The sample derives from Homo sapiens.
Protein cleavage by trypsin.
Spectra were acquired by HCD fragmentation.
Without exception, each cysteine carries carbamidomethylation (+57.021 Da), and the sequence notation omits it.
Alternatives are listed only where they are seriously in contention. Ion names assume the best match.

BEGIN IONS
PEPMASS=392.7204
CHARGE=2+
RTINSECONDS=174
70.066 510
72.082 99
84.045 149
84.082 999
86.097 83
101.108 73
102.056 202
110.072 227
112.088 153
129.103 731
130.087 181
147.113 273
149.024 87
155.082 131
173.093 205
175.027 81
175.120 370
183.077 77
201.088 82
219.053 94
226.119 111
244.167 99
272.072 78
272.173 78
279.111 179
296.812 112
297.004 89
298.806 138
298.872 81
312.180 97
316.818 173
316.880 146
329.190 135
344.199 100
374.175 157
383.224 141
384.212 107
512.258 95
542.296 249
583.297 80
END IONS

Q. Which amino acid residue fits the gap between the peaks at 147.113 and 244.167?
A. Observed 97.054, residue mass 97.053, matched to proline (P).

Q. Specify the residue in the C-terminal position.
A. Lysine, written K.

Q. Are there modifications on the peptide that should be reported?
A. The answer is no.

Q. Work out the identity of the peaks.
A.
y1 +K	147.113
y2 +P	244.167
y5 +PSN	542.296
y1-18	129.103
y1-17	130.087
b2-17	226.119
a1	101.108
precursor-17^2	384.212
immonium P	70.066
immonium K-17	84.082

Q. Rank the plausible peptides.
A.
1) KNPSNPK [near certain, 98%]

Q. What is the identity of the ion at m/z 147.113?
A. At m/z 147.113 the ion is y1, which denotes the last residue (K), charge 1+.